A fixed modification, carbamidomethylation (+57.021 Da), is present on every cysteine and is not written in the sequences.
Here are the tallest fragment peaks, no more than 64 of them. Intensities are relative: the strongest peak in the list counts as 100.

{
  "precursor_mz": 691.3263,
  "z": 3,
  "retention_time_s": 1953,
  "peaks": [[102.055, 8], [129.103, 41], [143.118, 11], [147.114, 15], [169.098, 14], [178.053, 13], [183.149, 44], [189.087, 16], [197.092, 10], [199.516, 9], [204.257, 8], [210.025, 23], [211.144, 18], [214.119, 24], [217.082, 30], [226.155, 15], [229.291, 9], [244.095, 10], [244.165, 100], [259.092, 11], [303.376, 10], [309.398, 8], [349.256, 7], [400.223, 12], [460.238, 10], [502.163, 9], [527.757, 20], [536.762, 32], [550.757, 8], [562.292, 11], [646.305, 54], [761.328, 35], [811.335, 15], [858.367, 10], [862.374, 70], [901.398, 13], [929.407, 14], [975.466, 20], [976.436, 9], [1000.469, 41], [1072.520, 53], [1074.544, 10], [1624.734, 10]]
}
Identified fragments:
147.114 y1
244.165 y2
460.238 y4
646.305 y6
761.328 y7
862.374 y8
975.466 y9
1072.520 y10
536.762 y10++
214.119 b2
858.367 b7
929.407 b8
1000.469 b9
129.103 y1-H2O
226.155 y2-H2O
527.757 y10-H2O++
197.092 b2-NH3
169.098 internal AP
183.149 internal PL-CO
189.087 internal TN[Deamidated]-CO
211.144 internal PL
217.082 internal TN[Deamidated]
244.095 internal NE
259.092 internal EE
400.223 internal KEAA
102.055 immonium E
Ranking:
1. VNEEEKEAAPLTN[Deamidated]GESEPK (0.99)
Modified residues: deamidation on N13
Calculated mass: 2070.9593 Da
Precursor error: -1.1 ppm
Intensity explained: 80%
Bond coverage: 11 of 18
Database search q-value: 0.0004
Precursor neutral mass: 2070.957 Da

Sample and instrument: Protease: trypsin. The instrument was Q Exactive, and the fragmentation method was HCD.